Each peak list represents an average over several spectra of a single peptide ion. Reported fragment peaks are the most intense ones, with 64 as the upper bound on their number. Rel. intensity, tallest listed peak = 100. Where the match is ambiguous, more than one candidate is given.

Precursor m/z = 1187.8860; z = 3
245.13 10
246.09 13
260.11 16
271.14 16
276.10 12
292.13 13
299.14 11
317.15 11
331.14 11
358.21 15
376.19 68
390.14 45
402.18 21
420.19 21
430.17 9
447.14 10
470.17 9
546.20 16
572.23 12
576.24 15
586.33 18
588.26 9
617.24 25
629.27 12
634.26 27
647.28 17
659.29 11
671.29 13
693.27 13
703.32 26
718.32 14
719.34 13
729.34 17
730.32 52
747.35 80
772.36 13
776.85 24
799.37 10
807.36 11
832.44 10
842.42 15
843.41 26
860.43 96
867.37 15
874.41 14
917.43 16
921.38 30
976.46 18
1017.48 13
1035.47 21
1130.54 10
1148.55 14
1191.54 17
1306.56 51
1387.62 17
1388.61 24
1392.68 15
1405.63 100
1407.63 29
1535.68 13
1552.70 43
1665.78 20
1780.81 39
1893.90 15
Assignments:
292.13 y3 +AAM
420.19 y4 +Q
867.37 y8
276.10 b3 +SGM
390.14 b4 +N
634.26 b6 +PF
747.35 b7 +L
860.43 b8 +L
1191.54 b11 +DSE
1306.56 b12 +D
1405.63 b13 +V
1552.70 b14 +F
1665.78 b15 +I
1780.81 b16 +D
1893.90 b17 +L
402.18 y4-H2O
470.17 b5-NH3
617.24 b6-NH3
729.34 b7-H2O
730.32 b7-NH3
842.42 b8-H2O
843.41 b8-NH3
1387.62 b13-H2O
1388.61 b13-NH3
1535.68 b14-NH3
719.34 a7
832.44 a8
245.13 internal PF
246.09 internal MN
260.11 internal MQ
271.14 internal QAA
299.14 internal TQS-H2O
317.15 internal TQS
331.14 internal MQA
358.21 internal PFL
376.19 internal FID
447.14 internal DSED
586.33 internal PFLLD
Best candidate: SGMNPFLLDSEDVFIDLLTDSGTGAVTQSMQAAM 0.90
Modifications: none
Explained intensity: 72%
Bond coverage: 15 of 33
Protein's organism: Escherichia coli
Order not shown by the fragments: S1-M3, P5-F6, D9-E11, L18-V26, T27-M30, A32-M34

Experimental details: The sample comes from Escherichia coli. MS2 fragmentation method: HCD.